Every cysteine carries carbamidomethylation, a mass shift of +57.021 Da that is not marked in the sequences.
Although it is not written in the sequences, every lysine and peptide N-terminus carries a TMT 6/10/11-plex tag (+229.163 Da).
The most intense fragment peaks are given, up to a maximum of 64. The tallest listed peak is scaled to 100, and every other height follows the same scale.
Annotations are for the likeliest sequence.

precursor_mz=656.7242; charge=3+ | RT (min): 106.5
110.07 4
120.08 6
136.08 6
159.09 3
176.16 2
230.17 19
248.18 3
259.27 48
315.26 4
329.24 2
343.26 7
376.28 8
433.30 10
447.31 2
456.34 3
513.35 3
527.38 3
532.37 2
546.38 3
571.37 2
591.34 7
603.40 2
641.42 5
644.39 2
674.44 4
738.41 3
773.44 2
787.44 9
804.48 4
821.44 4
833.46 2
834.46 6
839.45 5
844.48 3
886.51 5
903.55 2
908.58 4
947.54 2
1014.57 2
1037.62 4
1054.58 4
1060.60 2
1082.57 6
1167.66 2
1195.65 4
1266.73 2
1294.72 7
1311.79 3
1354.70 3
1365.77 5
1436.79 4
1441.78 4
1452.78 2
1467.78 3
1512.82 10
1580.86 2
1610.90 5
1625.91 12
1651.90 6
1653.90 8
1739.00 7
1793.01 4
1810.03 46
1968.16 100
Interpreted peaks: y1 +K at 376.28; y2 +G at 433.30; y3 +V at 532.37; y4 +A at 603.40; y8 at 1037.62; y11 +FQE at 1441.78; y12 +A at 1512.82; y13 +I at 1625.91; b1 +L at 343.26; b2 +I at 456.34; b3 +A at 527.38; b4 +F at 674.44; b7 +QEE(na) at 1082.57; b8 +I at 1195.65; b9 +V at 1294.72; b10 +A at 1365.77; b11 +A at 1436.79; a1 at 315.26; a7 at 1054.58; a8 at 1167.66; a9 at 1266.73; precursor at 1968.16; Imm-F at 120.08; whole tag at 230.17
Candidate: LIAFQEEIVAAVGK + a sodium ion in place of a proton (+21.982 Da) (site open)
Reliability: fairly high, 90%
Source protein: Polyribonucleotide nucleotidyltransferase (pnp, P50849); Residues: 215-228; Organism: Bacillus subtilis; Neutral mass: 1967.151 Da

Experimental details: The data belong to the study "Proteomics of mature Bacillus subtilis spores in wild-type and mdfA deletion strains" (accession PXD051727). The sample originates from Bacillus subtilis PY79. Conditions of this sample: strain: PY79; material: mature spores; extract: high pH reversed-phase peptide fraction; fraction: 6. The protease here was trypsin. MS used: Orbitrap Fusion.